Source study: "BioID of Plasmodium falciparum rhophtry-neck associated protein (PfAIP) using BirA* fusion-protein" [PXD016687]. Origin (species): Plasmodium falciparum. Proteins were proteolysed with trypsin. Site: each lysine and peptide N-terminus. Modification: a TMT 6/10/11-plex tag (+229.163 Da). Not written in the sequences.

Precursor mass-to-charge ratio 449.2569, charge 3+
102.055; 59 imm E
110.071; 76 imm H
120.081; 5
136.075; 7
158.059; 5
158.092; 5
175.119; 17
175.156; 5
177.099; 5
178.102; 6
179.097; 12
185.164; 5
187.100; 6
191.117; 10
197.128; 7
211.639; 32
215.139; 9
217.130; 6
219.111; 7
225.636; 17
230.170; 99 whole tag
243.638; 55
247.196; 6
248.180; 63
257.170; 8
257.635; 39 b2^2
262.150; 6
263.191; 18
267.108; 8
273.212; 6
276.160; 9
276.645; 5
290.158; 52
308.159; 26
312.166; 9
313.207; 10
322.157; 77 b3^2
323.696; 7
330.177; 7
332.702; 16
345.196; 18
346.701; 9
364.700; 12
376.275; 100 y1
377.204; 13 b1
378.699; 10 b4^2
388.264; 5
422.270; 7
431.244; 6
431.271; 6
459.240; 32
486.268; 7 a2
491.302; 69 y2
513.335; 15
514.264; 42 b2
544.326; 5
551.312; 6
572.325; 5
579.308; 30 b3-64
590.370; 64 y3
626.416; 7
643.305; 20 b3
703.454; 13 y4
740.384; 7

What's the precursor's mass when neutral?
The neutral mass is 1344.749 Da, from (m/z − 1.00728) × 3.

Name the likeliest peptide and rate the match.
1. M[Oxidation]HEIVDK	firm, 98%

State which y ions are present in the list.
y1, y2, y3 and y4.

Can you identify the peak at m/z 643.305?
m/z 643.305 is assigned as b3, that is, the first 3 residues (MHE), charge 1+.

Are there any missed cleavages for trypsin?
There are none.